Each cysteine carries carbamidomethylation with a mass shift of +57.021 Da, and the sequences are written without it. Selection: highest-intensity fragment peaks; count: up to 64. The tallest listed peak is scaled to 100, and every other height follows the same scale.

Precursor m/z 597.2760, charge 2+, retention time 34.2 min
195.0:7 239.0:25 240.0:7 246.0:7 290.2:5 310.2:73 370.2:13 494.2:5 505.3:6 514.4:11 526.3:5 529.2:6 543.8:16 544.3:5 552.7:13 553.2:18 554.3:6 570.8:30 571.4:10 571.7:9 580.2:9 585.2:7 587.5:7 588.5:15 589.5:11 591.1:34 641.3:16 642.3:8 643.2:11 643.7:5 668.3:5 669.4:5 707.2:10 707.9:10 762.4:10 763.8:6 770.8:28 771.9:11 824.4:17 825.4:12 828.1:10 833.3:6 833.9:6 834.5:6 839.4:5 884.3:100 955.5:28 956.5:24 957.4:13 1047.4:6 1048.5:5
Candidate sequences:
* THMGVDQDYK	0.99
Modifications: none | Elemental formula: C50H76N14O18S | Bonds covered: 6 of 9 | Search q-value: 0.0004 | Protein's organism: Desulfococcus multivorans | Measured neutral mass: 1192.537 Da | Stretches of unproven order: T1-H2, G4-V5, Q7-D8
Fragment matches: y2 (310.2); y4 (553.2); y5 (668.3); y7 (824.4); y8 (955.5); b2 (239.0); b3 (370.2); b5 (526.3); b6 (641.3); b8 (884.3); b9 (1047.4); precursor-H2O++ (588.5); y4 iso1 (554.3); b6 iso1 (642.3); b9 iso1 (1048.5)

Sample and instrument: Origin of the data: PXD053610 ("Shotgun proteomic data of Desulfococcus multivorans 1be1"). The sample was sourced from Desulfococcus multivorans DSM 2059. Sample conditions: strain: 1be1 (DSM 2059); material: cells; extract: whole-cell lysate, tryptic digest (soluble proteins, shotgun). Digested with trypsin. Mass spectrometer used: Bruker Daltonics amaZon series. MS2 resolution: low (0.5 m/z tolerance).